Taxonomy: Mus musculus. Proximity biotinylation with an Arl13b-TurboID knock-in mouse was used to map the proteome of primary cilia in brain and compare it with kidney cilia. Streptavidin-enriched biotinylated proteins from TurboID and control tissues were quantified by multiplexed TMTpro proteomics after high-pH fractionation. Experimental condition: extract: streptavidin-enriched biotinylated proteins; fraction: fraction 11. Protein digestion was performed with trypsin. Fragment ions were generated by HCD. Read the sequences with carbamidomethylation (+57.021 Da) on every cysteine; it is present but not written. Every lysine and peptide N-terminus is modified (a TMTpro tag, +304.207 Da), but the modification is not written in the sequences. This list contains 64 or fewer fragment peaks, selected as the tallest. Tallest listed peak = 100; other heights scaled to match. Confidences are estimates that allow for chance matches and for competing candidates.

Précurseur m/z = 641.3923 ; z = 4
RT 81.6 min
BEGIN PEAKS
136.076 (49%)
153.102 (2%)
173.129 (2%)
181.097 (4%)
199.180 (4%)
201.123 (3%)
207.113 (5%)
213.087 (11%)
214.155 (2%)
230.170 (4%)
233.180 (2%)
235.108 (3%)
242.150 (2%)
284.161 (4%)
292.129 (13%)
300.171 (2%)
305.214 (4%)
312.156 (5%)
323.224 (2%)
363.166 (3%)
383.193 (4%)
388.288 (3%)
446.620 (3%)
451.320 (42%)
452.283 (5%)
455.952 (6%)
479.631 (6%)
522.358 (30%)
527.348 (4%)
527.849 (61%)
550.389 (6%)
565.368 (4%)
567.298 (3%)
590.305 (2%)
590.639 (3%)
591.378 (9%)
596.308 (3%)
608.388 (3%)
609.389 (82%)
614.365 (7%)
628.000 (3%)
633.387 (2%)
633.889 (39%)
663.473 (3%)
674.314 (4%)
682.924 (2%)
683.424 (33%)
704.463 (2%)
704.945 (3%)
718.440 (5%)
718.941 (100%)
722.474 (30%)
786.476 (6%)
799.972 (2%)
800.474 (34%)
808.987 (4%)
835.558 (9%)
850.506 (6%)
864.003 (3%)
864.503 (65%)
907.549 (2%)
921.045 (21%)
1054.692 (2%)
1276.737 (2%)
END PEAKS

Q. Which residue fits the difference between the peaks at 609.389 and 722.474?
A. The distance between the peaks is 113.085, which fits the residue mass of leucine or isoleucine (L/I), 113.084.

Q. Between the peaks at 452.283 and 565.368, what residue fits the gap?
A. The peaks are 113.085 apart, matching leucine or isoleucine (L/I) with residue mass 113.084.

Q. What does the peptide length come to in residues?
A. Length: 15 residues.

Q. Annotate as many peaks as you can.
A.
ion	m/z
y1	451.320
y2	522.358
y3	609.389
y4	722.474
y5	835.558
b1	452.283
b2	565.368
b4	1054.692
b4²⁺	527.849
b6²⁺	633.889
b7²⁺	683.424
b8²⁺	718.941
b9²⁺	800.474
b10²⁺	864.503
b11²⁺	921.045
y3-H2O	591.378
y4-H2O	704.463
int IS-CO	173.129
int IS	201.123
int AY-CO	207.113
int PD	213.087
int QL-CO	214.155
int AY	235.108
int QL	242.150
int YQ	292.129
int PDV	312.156
int AYQ	363.166
int PDVA	383.193
int PDVAYQ	674.314
imm Y	136.076
whole tag	305.214

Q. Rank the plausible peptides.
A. FIGKPDVAYQLISAK
Probability correct: 0.99

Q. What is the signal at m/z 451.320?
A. The peak at m/z 451.320 comes from y1, that is, the last residue (K), charge 1+.

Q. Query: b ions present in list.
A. b1, b2, b4, b6, b7, b8, b9, b10 and b11.

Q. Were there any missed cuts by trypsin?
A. Zero missed sites.